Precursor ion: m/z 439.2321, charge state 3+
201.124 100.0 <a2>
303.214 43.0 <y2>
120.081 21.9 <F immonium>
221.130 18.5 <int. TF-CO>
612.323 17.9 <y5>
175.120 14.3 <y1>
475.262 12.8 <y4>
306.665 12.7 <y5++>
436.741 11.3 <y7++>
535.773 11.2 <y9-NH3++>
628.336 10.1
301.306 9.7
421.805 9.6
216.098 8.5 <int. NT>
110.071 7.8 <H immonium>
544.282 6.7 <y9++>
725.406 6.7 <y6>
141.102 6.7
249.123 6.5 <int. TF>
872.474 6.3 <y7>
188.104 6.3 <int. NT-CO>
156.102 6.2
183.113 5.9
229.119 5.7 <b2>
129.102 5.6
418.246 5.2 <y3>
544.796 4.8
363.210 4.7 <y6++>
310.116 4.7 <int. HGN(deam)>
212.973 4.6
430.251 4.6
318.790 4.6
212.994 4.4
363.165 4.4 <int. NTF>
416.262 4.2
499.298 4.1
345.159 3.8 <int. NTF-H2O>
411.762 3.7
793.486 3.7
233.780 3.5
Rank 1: DINTFIHGN(deam)KR, 99%
Modifications: deamidation on N9
Chemical formula: C57H90N18O18
Precursor error: +4.9 ppm
Matched intensity: 78%
Bond coverage: 8 of 10
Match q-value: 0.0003
Neutral mass: 1314.674 Da

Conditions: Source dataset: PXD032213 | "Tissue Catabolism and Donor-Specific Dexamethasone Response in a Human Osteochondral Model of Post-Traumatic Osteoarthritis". The sample originates from Homo sapiens. Sample conditions: material: articular cartilage; clinical group: normal (Collins grade 0-1); treatment: no treatment; time: 21 days culture; medium: low-glucose phenol red-free DMEM. The protein sample was treated with trypsin for digestion. Which instrument and fragmentation? Q Exactive HF-X and HCD.